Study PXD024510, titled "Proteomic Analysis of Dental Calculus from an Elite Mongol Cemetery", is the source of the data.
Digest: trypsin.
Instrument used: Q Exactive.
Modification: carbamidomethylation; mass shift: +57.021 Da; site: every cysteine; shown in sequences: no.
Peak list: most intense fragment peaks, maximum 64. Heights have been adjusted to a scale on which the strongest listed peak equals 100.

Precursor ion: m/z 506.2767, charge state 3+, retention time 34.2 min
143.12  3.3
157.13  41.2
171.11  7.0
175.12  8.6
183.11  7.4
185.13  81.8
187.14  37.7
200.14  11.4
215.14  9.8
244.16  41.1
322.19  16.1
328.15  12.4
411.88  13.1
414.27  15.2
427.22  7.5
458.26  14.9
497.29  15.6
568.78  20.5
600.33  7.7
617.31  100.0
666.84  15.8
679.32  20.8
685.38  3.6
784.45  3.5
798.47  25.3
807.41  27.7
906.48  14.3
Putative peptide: IAVPTEVKNNEFR
How sure: confident
Formula: C67H109N19O21 | Precursor mass error: +2.5 ppm | Matched intensity: 69% | Backbone bonds with an ion: 8 of 12
Ion assignments: 143.12 internal AV-CO | 157.13 a2 | 171.11 internal AV | 175.12 y1 | 185.13 b2 | 322.19 y2 | 328.15 internal PTE | 411.88 y10^3 | 427.22 internal VPTE | 458.26 internal TEVK | 568.78 y9^2 | 617.31 y10^2 | 666.84 y11^2 | 679.32 y5 | 807.41 y6 | 906.48 y7